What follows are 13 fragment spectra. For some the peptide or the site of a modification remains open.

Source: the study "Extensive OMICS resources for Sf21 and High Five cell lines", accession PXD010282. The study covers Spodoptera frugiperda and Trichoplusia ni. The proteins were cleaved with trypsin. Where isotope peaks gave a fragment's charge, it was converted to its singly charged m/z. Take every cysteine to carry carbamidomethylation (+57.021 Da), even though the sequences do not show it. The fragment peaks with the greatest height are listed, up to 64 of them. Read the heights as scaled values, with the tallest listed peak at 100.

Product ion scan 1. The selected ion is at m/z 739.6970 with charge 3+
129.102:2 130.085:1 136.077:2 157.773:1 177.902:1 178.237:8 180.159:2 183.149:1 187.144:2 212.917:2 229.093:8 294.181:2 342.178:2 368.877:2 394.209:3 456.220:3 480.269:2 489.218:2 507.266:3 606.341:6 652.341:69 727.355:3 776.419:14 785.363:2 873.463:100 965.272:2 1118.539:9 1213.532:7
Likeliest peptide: GGNLGGPGGYNGETLPPAQWFK
Probability correct: 90%
Calculated monoisotopic mass: 2216.0651 Da
Matched intensity: 56%
Cleavages seen: 6 of 21
Annotated peaks: 129.102 -> y1-H2O | 130.085 -> y1-NH3 | 136.077 -> imm Y | 229.093 -> b3 | 294.181 -> y2 | 342.178 -> b4 | 394.209 -> internal-PPAQ | 456.220 -> b6 | 727.355 -> internal-PPAQWF | 776.419 -> y6 | 873.463 -> y7 | 1213.532 -> b14-H2O

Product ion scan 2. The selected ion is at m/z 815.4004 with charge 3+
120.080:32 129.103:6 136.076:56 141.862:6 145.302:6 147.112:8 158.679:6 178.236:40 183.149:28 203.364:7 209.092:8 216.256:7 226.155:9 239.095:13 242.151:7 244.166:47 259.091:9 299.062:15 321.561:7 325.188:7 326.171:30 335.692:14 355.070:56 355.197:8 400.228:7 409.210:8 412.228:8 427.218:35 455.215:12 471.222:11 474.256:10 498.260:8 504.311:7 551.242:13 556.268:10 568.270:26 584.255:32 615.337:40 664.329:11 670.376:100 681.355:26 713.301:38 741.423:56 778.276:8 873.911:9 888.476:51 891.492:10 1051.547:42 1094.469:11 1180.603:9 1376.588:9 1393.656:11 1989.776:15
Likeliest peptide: LQDNPIPLDEEEYFAPVTEPK
Probability correct: 99%
Calculated monoisotopic mass: 2443.1795 Da
Matched intensity: 69%
Cleavages seen: 13 of 20
Annotated peaks: 120.080 -> imm F | 129.103 -> y1-H2O | 136.076 -> imm Y | 147.112 -> y1 | 226.155 -> y2-H2O | 242.151 -> b2 | 244.166 -> y2 | 259.091 -> internal-EE | 325.188 -> internal-NPI | 326.171 -> internal-PLD | 335.692 -> y6^2 | 355.197 -> y3-H2O | 427.218 -> internal-PVTE | 455.215 -> internal-PLDE | 471.222 -> b4 | 474.256 -> y4 | 551.242 -> b5-NH3 | 568.270 -> b5 | 584.255 -> internal-PLDEE | 664.329 -> b6-NH3 | 670.376 -> y6 | 681.355 -> b6 | 713.301 -> internal-PLDEEE | 741.423 -> y7 | 873.911 -> y15-NH3^2 | 888.476 -> y8 | 891.492 -> b8 | 1051.547 -> y9 | 1180.603 -> y10 | 1393.656 -> b12

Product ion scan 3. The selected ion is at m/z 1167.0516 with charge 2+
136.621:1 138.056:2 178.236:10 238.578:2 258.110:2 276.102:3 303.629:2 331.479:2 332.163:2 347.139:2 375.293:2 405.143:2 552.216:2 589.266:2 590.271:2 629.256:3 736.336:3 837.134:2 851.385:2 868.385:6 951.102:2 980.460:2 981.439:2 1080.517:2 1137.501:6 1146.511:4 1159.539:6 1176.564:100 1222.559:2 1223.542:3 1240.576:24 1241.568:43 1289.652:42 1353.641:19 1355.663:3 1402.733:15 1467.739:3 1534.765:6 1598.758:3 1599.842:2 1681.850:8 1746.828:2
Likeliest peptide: LAM[Oxidation]QEFMILPTGAASFSEAM[Oxidation]R
Probability correct: 90%
Calculated monoisotopic mass: 2332.0902 Da
Matched intensity: 61%
Cleavages seen: 5 of 20
Annotated peaks: 332.163 -> b3 | 589.266 -> b5 | 736.336 -> b6 | 980.460 -> b8 | 1176.564 -> y12-CH4SO | 1222.559 -> y12-H2O | 1223.542 -> y12-NH3 | 1240.576 -> y12 | 1289.652 -> y13-CH4SO | 1353.641 -> y13 | 1402.733 -> y14-CH4SO

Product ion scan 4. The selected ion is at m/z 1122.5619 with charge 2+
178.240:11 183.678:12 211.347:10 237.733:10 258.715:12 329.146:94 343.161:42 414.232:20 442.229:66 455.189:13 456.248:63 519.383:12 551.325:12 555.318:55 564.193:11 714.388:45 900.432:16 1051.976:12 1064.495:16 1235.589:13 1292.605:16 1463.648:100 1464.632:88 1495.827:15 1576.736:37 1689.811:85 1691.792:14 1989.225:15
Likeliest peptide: VNDLILLGNGGDYADYQYLK
Probability correct: 90%
Calculated monoisotopic mass: 2243.1110 Da
Matched intensity: 69%
Cleavages seen: 8 of 19
Annotated peaks: 329.146 -> b3 | 343.161 -> internal-NDL | 414.232 -> a4 | 442.229 -> b4 | 456.248 -> internal-NDLI | 551.325 -> y4 | 555.318 -> b5 | 714.388 -> y5 | 900.432 -> y7 | 1463.648 -> y13 | 1576.736 -> y14 | 1689.811 -> y15

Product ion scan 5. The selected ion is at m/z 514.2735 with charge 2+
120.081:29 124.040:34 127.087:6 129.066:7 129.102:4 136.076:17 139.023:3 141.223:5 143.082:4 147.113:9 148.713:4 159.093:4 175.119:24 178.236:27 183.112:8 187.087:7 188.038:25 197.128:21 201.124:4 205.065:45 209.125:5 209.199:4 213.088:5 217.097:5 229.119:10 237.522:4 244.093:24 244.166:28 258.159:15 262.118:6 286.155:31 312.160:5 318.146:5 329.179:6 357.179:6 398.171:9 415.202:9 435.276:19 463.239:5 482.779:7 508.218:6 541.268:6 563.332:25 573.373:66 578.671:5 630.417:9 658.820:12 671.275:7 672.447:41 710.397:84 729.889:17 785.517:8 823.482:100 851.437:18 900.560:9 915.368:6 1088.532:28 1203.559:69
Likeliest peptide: GM[Oxidation]IFQFIR
Probability correct: 99%
Calculated monoisotopic mass: 1026.5321 Da
Matched intensity: 33%
Cleavages seen: 5 of 7
Annotated peaks: 120.081 -> imm F | 175.119 -> y1 | 205.065 -> b2 | 318.146 -> b3 | 435.276 -> y3 | 563.332 -> y4 | 710.397 -> y5 | 823.482 -> y6

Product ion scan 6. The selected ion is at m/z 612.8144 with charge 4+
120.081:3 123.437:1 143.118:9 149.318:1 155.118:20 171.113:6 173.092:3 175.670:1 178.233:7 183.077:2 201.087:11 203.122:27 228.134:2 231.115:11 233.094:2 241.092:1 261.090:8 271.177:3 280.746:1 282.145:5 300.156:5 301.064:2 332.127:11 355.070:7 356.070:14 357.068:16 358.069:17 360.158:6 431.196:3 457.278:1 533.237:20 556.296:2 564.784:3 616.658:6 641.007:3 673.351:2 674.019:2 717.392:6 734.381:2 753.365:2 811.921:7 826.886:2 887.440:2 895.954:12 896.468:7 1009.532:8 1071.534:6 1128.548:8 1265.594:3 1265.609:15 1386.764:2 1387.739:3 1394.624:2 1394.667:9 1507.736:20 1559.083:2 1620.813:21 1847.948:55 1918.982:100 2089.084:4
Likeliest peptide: VMEAVAGGLLLEHGPGLRDPCEK
Probability correct: 99%
Calculated monoisotopic mass: 2447.2301 Da
Matched intensity: 74%
Cleavages seen: 13 of 22
Annotated peaks: 143.118 -> internal-AV-CO | 171.113 -> internal-AV | 173.092 -> internal-EA-CO | 183.077 -> internal-EA-H2O | 201.087 -> internal-EA | 203.122 -> a2 | 228.134 -> internal-VAG | 231.115 -> b2 | 233.094 -> internal-ME-CO | 261.090 -> internal-ME | 282.145 -> internal-EAV-H2O | 300.156 -> internal-EAV | 332.127 -> internal-MEA | 360.158 -> b3 | 431.196 -> b4 | 533.237 -> y4 | 564.784 -> y10^2 | 616.658 -> y17^3 | 673.351 -> y19^3 | 887.440 -> y16-NH3^2 | 895.954 -> y16^2 | 1009.532 -> y19^2 | 1071.534 -> y9 | 1128.548 -> y10 | 1265.609 -> y11 | 1394.667 -> y12 | 1507.736 -> y13 | 1620.813 -> y14 | 1847.948 -> y17 | 1918.982 -> y18 | 2089.084 -> y20

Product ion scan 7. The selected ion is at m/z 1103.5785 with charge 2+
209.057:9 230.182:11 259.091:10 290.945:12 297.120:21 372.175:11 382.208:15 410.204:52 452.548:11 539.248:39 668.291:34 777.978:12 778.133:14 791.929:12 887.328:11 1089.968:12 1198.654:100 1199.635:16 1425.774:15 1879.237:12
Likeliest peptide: [Gln->pyro-Glu]-QNALEELNIPVQTVYGHLGK
Probability correct: 90%
Calculated monoisotopic mass: 2205.1430 Da
Matched intensity: 68%
Cleavages seen: 5 of 19
Annotated peaks: 209.057 -> b2-NH3 | 259.091 -> internal-EE | 297.120 -> b3 | 372.175 -> internal-LEE | 382.208 -> a4 | 410.204 -> b4 | 539.248 -> b5 | 668.291 -> b6 | 1198.654 -> y11

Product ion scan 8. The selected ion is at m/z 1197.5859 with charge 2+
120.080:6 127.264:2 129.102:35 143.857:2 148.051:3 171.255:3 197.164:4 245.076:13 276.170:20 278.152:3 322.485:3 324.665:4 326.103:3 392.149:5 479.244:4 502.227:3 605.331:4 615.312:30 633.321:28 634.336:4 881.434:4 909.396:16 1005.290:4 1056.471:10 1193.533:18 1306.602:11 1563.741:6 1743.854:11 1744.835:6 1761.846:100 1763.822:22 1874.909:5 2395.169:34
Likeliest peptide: EDFKLPTGTVLHFSEGTEQMK
Probability correct: 99%
Calculated monoisotopic mass: 2393.1573 Da
Matched intensity: 79%
Cleavages seen: 10 of 20
Annotated peaks: 120.080 -> imm F | 129.102 -> y1-H2O | 245.076 -> b2 | 276.170 -> internal-FK | 278.152 -> y2 | 392.149 -> b3 | 502.227 -> b4-H2O | 605.331 -> a5 | 615.312 -> b5-H2O | 633.321 -> b5 | 881.434 -> y16^2 | 909.396 -> y8 | 1056.471 -> y9 | 1193.533 -> y10 | 1306.602 -> y11 | 1563.741 -> y14 | 1743.854 -> y16-H2O | 1744.835 -> y16-NH3 | 1761.846 -> y16 | 1874.909 -> y17

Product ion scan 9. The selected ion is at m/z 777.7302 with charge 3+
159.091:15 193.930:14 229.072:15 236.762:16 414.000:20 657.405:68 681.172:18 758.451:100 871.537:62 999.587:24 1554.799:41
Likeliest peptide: QKEDPWNSIM[Oxidation]SGALTGGILAAR
Probability correct: 60%
Runners-up: another sequence or form 40%
Annotated peaks: 159.091 -> imm W | 657.405 -> y7 | 758.451 -> y8 | 871.537 -> y9 | 999.587 -> y11

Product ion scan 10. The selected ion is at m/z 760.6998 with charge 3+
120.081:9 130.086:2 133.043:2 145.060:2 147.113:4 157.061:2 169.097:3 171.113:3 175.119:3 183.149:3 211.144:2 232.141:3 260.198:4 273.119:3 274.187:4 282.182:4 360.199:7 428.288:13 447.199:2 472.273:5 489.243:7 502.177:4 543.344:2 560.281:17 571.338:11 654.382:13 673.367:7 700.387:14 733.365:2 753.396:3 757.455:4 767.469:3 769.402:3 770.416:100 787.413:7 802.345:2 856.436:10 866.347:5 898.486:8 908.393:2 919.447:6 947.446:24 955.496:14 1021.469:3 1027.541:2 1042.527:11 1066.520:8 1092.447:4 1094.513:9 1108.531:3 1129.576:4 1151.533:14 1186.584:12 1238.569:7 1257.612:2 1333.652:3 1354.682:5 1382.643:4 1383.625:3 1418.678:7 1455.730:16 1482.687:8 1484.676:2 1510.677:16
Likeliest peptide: RIAMVESCFGSSGQPLAEQGR
Probability correct: 99%
Calculated monoisotopic mass: 2279.0787 Da
Matched intensity: 73%
Cleavages seen: 17 of 20
Annotated peaks: 120.081 -> imm F | 133.043 -> imm C(cam) | 145.060 -> internal-GS | 175.119 -> y1 | 183.149 -> internal-PL-CO | 211.144 -> internal-PL | 232.141 -> y2 | 273.119 -> internal-SGQ | 282.182 -> internal-PLA | 360.199 -> y3 | 472.273 -> b4 | 489.243 -> y4 | 543.344 -> a5 | 560.281 -> y5 | 571.338 -> b5 | 673.367 -> y6 | 700.387 -> b6 | 753.396 -> y7-NH3 | 769.402 -> b7-H2O | 770.416 -> y7 | 787.413 -> b7 | 898.486 -> y8 | 919.447 -> a8 | 947.446 -> b8 | 955.496 -> y9 | 1042.527 -> y10 | 1066.520 -> a9 | 1094.513 -> b9 | 1129.576 -> y11 | 1151.533 -> b10 | 1186.584 -> y12 | 1238.569 -> b11 | 1333.652 -> y13 | 1482.687 -> a14 | 1510.677 -> b14

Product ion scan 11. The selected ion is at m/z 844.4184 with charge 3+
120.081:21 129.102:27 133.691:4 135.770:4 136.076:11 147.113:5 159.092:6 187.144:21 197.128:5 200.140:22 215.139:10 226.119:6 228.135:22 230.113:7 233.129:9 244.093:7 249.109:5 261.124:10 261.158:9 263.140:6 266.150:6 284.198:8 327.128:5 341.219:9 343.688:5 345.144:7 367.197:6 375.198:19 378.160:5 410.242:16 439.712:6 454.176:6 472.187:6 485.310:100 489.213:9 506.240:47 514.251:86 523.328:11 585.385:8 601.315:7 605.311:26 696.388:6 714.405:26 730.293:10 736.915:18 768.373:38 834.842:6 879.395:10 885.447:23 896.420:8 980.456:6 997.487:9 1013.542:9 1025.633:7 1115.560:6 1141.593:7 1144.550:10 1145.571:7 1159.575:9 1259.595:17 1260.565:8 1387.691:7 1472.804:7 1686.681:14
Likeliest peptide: TKEELLTNETLDFTQYVMNNK
Probability correct: 99%
Calculated monoisotopic mass: 2530.2261 Da
Matched intensity: 39%
Cleavages seen: 13 of 20
Annotated peaks: 120.081 -> imm F | 129.102 -> y1-H2O | 136.076 -> imm Y | 147.113 -> y1 | 261.158 -> y2 | 327.128 -> internal-TNE-H2O | 345.144 -> internal-TNE | 375.198 -> y3 | 489.213 -> y4-NH3 | 506.240 -> y4 | 601.315 -> b5 | 605.311 -> y5 | 696.388 -> b6-H2O | 714.405 -> b6 | 768.373 -> y6 | 879.395 -> y7-NH3 | 896.420 -> y7 | 980.456 -> y8-NH3 | 997.487 -> y8 | 1141.593 -> b10-H2O | 1144.550 -> y9 | 1159.575 -> b10 | 1259.595 -> y10 | 1387.691 -> b12

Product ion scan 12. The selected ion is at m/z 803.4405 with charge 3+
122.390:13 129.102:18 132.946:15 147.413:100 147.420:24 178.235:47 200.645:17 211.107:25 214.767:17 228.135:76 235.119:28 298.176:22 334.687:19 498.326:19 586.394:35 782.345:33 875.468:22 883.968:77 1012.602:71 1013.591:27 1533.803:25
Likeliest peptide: VQTTIVPHLDYEPESLPTIKK
Probability correct: 60%
Runners-up: another sequence or form 40%
Annotated peaks: 129.102 -> y1-H2O | 211.107 -> b2-NH3 | 228.135 -> b2 | 235.119 -> internal-PH | 298.176 -> internal-SLP | 586.394 -> y5 | 875.468 -> y15-NH3^2 | 883.968 -> y15^2 | 1012.602 -> y9

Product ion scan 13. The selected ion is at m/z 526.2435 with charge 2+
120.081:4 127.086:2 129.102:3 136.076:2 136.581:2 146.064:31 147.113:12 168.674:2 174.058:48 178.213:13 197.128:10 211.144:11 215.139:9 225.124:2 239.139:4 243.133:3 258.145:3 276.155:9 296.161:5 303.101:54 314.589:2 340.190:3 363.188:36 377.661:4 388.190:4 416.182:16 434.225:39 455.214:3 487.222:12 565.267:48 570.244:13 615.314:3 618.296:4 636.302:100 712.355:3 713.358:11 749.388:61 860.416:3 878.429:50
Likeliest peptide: [Acetyl]-MELAMASEK
Probability correct: 99%
Calculated monoisotopic mass: 1050.4726 Da
Matched intensity: 85%
Cleavages seen: 8 of 8
Annotated peaks: 129.102 -> y1-H2O | 146.064 -> a1 | 147.113 -> y1 | 174.058 -> b1 | 215.139 -> internal-EL-CO | 225.124 -> internal-EL-H2O | 243.133 -> internal-EL | 258.145 -> y2-H2O | 276.155 -> y2 | 303.101 -> b2 | 363.188 -> y3 | 388.190 -> a3 | 416.182 -> b3 | 434.225 -> y4 | 487.222 -> b4 | 565.267 -> y5 | 618.296 -> y6-H2O | 636.302 -> y6 | 749.388 -> y7 | 860.416 -> y8-H2O | 878.429 -> y8